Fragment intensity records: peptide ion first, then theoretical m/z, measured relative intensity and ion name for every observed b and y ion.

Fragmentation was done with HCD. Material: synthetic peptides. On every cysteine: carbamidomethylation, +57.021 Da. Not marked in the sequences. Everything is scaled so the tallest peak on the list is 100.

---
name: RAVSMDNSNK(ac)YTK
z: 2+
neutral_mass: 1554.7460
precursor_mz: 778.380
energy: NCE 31
mass_to_charge: [147.1128, 248.1605, 327.2139, 411.2238, 414.2459, 545.2864, 573.2720, 581.3293, 660.3134, 705.3275, 774.3563, 782.4043, 861.3883, 896.4472, 975.4313, 1145.5367, 1229.5466, 1308.6001, 1409.6478]
ab: [37, 69, 8, 47, 6, 8, 100, 10, 60, 21, 19, 8, 10, 30, 49, 98, 7, 63, 18]
assignment: ["y1", "y2", "b3", "y3", "b4", "b5", "b10^2+", "y4", "b6", "b12^2+", "b7", "y6", "b8", "y7", "b9", "b10", "y10", "b11", "b12"]

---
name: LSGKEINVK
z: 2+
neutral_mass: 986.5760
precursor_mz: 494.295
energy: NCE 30
mass_to_charge: [147.1128, 201.1234, 246.1812, 360.2242, 365.7265, 371.7083, 394.2372, 437.7533, 473.3082, 515.2824, 602.3508, 730.4457, 742.4094, 787.4672, 841.4778, 874.4993]
ab: [27, 15, 6, 7, 7, 4, 31, 100, 11, 5, 29, 7, 13, 35, 6, 31]
assignment: ["y1", "b2", "y2", "y3", "y6^2+", "b7^2+", "y7^2+", "y8^2+", "y4", "b5", "y5", "y6", "b7", "y7", "b8", "y8"]

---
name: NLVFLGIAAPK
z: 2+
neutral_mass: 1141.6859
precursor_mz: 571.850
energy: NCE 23
mass_to_charge: [228.1343, 244.1656, 315.2027, 327.2027, 386.2398, 408.7525, 458.2867, 474.2711, 499.3239, 514.8288, 556.3453, 587.3552, 644.3766, 669.4294, 757.4607, 816.4978, 828.4978, 899.5349, 915.5662]
ab: [53, 12, 11, 56, 4, 1, 4, 10, 3, 2, 29, 8, 2, 22, 2, 100, 5, 4, 83]
assignment: ["b2", "y2", "y3", "b3", "y4", "y8^2+", "y9^2+", "b4", "y5", "y10^2+", "y6", "b5", "b6", "y7", "b7", "y8", "b8", "b9", "y9"]

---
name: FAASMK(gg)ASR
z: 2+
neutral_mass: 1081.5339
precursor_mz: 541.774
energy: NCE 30
mass_to_charge: [175.1190, 219.1128, 262.1510, 290.1499, 333.1881, 353.6869, 397.2029, 432.7214, 468.2400, 575.3260, 706.3665, 793.3985, 864.4356, 935.4727]
ab: [23, 70, 10, 15, 23, 7, 13, 25, 13, 32, 31, 72, 100, 27]
assignment: ["y1", "b2", "y2", "b3", "y3", "y5^2+", "y6^2+", "y7^2+", "y8^2+", "y4", "y5", "y6", "y7", "y8"]

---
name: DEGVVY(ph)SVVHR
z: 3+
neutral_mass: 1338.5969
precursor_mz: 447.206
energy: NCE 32
mass_to_charge: [175.1190, 206.1268, 245.0768, 302.0983, 312.1779, 411.2463, 420.6918, 470.2260, 510.3147, 519.7603, 548.2710, 597.3467, 840.3764, 939.4448]
ab: [54, 5, 51, 29, 51, 58, 37, 90, 22, 12, 20, 81, 100, 40]
assignment: ["y1", "y3^2+", "b2", "b3", "y2", "y3", "y6^2+", "y7^2+", "y4", "y8^2+", "y9^2+", "y5", "y6", "y7"]

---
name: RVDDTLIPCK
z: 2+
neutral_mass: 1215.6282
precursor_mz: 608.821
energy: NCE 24
mass_to_charge: [147.1128, 307.1435, 371.2037, 404.1962, 486.2307, 517.2803, 700.3624, 731.4120, 813.4465, 846.4390, 1070.5299]
ab: [4, 3, 4, 100, 10, 3, 10, 6, 98, 2, 5]
assignment: ["y1", "y2", "b3", "y3", "b4", "y4", "b6", "y6", "b7", "y7", "b9"]

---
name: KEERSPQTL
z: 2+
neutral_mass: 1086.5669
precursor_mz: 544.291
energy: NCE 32
mass_to_charge: [132.1019, 233.1496, 258.1448, 315.6639, 364.1903, 387.1874, 428.2196, 458.2609, 478.7434, 543.2885, 545.2930, 630.3206, 701.3940, 830.4366, 855.4319, 956.4796, 959.4792]
ab: [14, 46, 4, 2, 14, 2, 58, 8, 54, 8, 4, 10, 11, 56, 55, 6, 100]
assignment: ["y1", "y2", "b2", "b5^2+", "b6^2+", "b3", "b7^2+", "y4", "b8^2+", "b4", "y5", "b5", "y6", "y7", "b7", "b8", "y8"]

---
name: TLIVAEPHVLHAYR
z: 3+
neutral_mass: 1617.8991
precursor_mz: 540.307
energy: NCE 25
mass_to_charge: [175.1190, 215.1390, 328.2231, 409.2194, 427.2915, 448.2485, 496.7749, 546.2783, 561.2961, 596.8147, 646.3489, 659.3624, 702.8909, 758.4308, 759.4330, 992.5425, 1192.6222]
ab: [2, 37, 10, 1, 2, 2, 26, 3, 4, 39, 66, 3, 100, 2, 3, 5, 1]
assignment: ["y1", "b2", "b3", "y3", "b4", "y7^2+", "y8^2+", "y4", "y9^2+", "y10^2+", "y11^2+", "y5", "y12^2+", "y6", "y13^2+", "y8", "y10"]

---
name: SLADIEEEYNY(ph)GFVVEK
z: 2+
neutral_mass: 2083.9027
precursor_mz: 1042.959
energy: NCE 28
mass_to_charge: [147.1128, 201.1234, 272.1605, 276.1554, 375.2238, 387.1874, 474.2922, 500.2715, 621.3607, 629.3141, 678.3821, 887.3993, 921.4117, 1035.4547, 1198.5181, 1327.5607, 1456.6031, 1585.6458]
ab: [16, 76, 21, 40, 46, 100, 30, 33, 10, 8, 34, 8, 24, 55, 73, 36, 34, 40]
assignment: ["y1", "b2", "b3", "y2", "y3", "b4", "y4", "b5", "y5", "b6", "y6", "b8", "y7", "y8", "y9", "y10", "y11", "y12"]

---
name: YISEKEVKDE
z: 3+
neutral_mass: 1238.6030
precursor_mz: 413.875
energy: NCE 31
mass_to_charge: [148.0604, 263.0874, 277.1547, 374.1978, 391.1823, 438.7191, 482.2351, 490.2508, 538.7772, 619.2933, 747.3883, 876.4309, 963.4630]
ab: [16, 23, 9, 29, 25, 9, 100, 20, 38, 18, 23, 5, 9]
assignment: ["y1", "y2", "b2", "y6^2+", "y3", "y7^2+", "y8^2+", "y4", "y9^2+", "y5", "y6", "y7", "y8"]

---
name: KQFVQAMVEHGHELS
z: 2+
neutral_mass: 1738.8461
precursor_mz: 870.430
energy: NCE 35
mass_to_charge: [106.0499, 110.0706, 257.1608, 348.1765, 404.2292, 485.2354, 503.2976, 542.2569, 599.8055, 628.3162, 631.3562, 679.3158, 696.8457, 702.3933, 761.3670, 806.3828, 808.3584, 817.9090, 833.4338, 907.4268, 932.5023, 1038.4673, 1061.5448, 1109.5044, 1198.6038, 1237.5630, 1255.6252, 1336.6315, 1483.6998]
ab: [5, 80, 68, 5, 57, 55, 36, 59, 7, 14, 16, 100, 34, 16, 55, 5, 30, 23, 14, 25, 11, 27, 18, 48, 11, 25, 16, 23, 16]
assignment: ["y1", "immonium H", "b2", "y3", "b3", "y4", "b4", "y5", "b10^2+", "b11^2+", "b5", "y6", "b12^2+", "b6", "b13^2+", "y14^2+", "y7", "b14^2+", "b7", "y8", "b8", "y9", "b9", "y10", "b10", "y11", "b11", "y12", "y13"]

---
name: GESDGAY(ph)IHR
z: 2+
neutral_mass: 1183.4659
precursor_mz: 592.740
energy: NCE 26
mass_to_charge: [175.1190, 187.0713, 312.1779, 389.1303, 398.6787, 456.1922, 499.7082, 668.2916, 739.3287, 796.3502, 911.3771, 998.4091, 1010.3615]
ab: [24, 39, 14, 5, 17, 17, 100, 33, 18, 58, 22, 32, 6]
assignment: ["y1", "b2", "y2", "b4", "y6^2+", "y7^2+", "y8^2+", "y4", "y5", "y6", "y7", "y8", "b9"]

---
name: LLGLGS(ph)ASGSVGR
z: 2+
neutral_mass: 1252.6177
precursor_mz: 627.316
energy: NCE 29
mass_to_charge: [175.1190, 227.1754, 232.1404, 284.1969, 475.2623, 514.2321, 562.2944, 570.7740, 633.3315, 800.3298, 857.3513, 970.4354, 1027.4568]
ab: [30, 84, 19, 96, 31, 50, 77, 34, 26, 31, 60, 23, 100]
assignment: ["y1", "b2", "y2", "b3", "y5", "y11^2+", "y6", "y12^2+", "y7", "y8", "y9", "y10", "y11"]